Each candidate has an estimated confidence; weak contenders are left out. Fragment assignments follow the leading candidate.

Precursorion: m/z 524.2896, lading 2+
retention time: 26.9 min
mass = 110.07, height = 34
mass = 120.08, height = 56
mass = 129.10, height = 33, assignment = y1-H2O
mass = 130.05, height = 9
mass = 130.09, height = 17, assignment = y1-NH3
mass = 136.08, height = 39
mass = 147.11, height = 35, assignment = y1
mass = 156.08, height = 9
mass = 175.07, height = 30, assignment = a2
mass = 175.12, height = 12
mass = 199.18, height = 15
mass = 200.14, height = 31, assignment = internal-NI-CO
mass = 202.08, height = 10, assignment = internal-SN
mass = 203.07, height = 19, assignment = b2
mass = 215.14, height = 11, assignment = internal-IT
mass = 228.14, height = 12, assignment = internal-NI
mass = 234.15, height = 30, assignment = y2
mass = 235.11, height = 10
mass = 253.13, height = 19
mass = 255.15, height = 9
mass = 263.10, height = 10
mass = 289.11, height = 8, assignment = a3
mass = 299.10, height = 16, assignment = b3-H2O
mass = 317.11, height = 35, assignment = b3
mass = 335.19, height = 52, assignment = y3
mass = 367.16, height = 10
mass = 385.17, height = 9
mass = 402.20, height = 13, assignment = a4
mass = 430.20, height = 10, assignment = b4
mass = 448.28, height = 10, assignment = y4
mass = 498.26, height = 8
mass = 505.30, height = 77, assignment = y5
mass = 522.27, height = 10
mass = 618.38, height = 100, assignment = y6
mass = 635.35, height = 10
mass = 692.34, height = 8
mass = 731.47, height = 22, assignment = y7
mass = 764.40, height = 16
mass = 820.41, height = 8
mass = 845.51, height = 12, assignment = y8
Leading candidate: DSNILGITSK (99%)
Mods: none | Elemental formula: C44H78N12O17 | Theoretical neutral mass: 1046.5608 Da | Error: +3.7 ppm | Explained intensity: 66% | Bonds covered: 8 of 9 | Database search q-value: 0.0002 | Stretches of unproven order: D1-S2

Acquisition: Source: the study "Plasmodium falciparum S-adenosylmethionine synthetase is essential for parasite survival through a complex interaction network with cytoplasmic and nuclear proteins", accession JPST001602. Digestion was done with trypsin. Fragment ions were generated by HCD.